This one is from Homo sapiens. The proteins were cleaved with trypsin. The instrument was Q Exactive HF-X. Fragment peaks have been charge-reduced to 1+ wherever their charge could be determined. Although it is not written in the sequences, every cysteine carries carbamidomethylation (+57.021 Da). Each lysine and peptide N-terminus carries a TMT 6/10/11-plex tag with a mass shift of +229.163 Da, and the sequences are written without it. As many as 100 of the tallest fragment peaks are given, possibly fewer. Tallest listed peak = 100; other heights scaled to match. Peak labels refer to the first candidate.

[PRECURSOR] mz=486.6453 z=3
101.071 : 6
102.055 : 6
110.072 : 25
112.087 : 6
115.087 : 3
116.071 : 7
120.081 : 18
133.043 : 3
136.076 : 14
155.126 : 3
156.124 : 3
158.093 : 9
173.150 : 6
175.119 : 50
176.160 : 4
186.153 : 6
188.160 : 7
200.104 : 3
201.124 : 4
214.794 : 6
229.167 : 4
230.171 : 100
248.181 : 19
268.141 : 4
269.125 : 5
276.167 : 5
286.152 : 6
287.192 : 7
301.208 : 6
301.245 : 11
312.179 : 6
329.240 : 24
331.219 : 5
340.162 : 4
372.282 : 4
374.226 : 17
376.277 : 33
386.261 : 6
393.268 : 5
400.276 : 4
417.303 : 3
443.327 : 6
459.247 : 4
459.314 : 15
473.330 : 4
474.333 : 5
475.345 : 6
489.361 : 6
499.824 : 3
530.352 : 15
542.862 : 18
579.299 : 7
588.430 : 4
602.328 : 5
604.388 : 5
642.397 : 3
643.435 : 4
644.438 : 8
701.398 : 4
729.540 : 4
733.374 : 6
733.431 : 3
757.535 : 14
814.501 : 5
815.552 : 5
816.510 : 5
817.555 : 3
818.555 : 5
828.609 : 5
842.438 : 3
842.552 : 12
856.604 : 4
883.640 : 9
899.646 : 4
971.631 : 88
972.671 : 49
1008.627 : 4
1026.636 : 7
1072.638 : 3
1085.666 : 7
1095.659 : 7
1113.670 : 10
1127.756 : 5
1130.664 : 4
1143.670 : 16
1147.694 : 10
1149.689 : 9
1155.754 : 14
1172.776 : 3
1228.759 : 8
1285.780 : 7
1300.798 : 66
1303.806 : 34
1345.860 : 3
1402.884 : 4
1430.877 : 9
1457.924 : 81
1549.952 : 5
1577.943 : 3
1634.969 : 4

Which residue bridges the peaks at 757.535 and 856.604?
The observed gap, 99.069, agrees with the residue mass of valine (V), 99.068.

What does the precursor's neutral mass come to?
1456.914 Da [(m/z − 1.00728) × 3].

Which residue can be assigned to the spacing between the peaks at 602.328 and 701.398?
The step is 99.070; valine (V) has residue mass 99.068 and matches it.

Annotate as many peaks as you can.
175.12 y1 +R, 602.33 y5, 701.40 y6 +V, 287.19 b1 +G, 400.28 b2 +L, 757.54 b3 +K, 856.60 b4 +V, 971.63 b5 +D, 542.86 b6 2+ +L, 1155.75 b7 +A, 158.09 y1-NH3, 286.15 y2-NH3, 372.28 a2, 729.54 a3, 828.61 a4, 1127.76 a7, 1457.92 parent, 101.07 imm Q, 112.09 imm R-NH3, 230.17 cleaved tag

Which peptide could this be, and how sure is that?
GLKVDLAQR
Conf.: 99%
Alternatives: -